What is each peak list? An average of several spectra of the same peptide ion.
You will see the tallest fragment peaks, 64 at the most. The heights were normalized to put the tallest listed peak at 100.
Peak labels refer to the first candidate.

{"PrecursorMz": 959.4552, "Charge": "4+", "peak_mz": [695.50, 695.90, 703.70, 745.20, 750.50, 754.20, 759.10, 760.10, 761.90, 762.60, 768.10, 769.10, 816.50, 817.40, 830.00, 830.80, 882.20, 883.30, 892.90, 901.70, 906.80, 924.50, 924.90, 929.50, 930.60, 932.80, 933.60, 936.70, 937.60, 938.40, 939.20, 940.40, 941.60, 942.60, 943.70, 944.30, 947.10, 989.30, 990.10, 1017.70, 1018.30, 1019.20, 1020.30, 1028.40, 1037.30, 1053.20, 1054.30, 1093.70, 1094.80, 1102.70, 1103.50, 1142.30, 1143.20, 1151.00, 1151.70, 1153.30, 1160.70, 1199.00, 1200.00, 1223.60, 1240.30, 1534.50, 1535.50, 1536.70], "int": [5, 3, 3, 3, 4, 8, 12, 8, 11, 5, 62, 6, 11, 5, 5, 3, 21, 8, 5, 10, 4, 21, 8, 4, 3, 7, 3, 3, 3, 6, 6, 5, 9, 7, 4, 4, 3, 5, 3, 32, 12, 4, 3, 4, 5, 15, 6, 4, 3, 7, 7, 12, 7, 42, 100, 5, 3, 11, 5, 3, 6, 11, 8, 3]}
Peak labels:
882.20 → y15++
1017.70 → y18++
1053.20 → y19++
1151.00 → y21++
1199.00 → y32+++
1534.50 → b13
901.70 → b16++
1223.60 → b22++
1142.30 → y21-H2O++
761.90 → y21-H2O+++
768.10 → b13++ or y21+++
816.50 → b14++ or y14++
1535.50 → b13 M+1
Ranked matches:
* LQDYGFHAPTMSWPVAGTLMIEPTESEDKAELDR, good
Chemical formula: C169H256N42O56S2
Theoretical neutral mass: 3833.7917 Da
Intensity explained: 40%
Bond coverage: 6 of 33
Order not shown by the fragments: L1-Q2, D3-W13, P14-V15, G17-L19, M20-E22, P23-R34

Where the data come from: The biological material was derived from Rattus norvegicus. Note that fragmentation was by CID. Fragment tolerance: 0.5 m/z.